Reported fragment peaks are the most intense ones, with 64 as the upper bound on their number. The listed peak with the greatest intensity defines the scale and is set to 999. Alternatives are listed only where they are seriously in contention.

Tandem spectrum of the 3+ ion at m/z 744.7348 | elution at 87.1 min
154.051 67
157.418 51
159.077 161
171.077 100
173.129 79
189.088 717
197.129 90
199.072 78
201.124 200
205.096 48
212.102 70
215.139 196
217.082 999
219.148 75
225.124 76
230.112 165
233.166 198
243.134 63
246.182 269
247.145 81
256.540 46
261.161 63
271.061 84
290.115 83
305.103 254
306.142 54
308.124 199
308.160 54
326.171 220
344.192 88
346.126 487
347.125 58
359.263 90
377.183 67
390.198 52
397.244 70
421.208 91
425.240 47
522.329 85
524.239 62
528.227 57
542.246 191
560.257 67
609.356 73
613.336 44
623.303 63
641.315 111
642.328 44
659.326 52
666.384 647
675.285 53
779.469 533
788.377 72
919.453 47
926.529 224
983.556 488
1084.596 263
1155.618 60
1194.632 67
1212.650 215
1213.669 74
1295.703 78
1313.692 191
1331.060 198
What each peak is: internal TG 159.077; internal TV-CO 173.129; a2 189.088; internal LT-H2O 197.129; b2-H2O 199.072; internal TV 201.124; internal GF 205.096; internal TGA-H2O 212.102; internal LT 215.139; b2 217.082; internal VF-CO 219.148; internal EL-H2O 225.124; internal TGA 230.112; internal FL-CO 233.166; internal EL 243.134; y2 246.182; internal VF 247.145; internal FL 261.161; internal GSY-H2O 290.115; internal TGF 306.142; internal GSY 308.124; b3 346.126; y3 359.263; internal ATGF 377.183; internal LGSY 421.208; y4 522.329; b5-H2O 542.246; b5 560.257; y5 609.356; b6-H2O 641.315; b6 659.326; y6 666.384; y7 779.469; b7-H2O 788.377; y8 926.529; y9 983.556; y10 1084.596; y11 1155.618; y12-H2O 1194.632; y12 1212.650; y13-H2O 1295.703; y13 1313.692
Putative peptide: SEELTVFLTGATGFLGSYLVK (high, 99%)
Elemental formula: C104H162N22O32; Precursor mass error: +4.5 ppm; Share of listed intensity explained: 82%; Bond coverage: 16 of 20; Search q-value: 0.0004

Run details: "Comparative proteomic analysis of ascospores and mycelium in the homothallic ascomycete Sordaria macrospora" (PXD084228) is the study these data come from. The material is from Sordaria macrospora. The sample: genotype: wild type; medium: SWG medium. Proteins were subjected to digestion with trypsin. The instrument was Q Exactive HF, and the fragmentation method was HCD.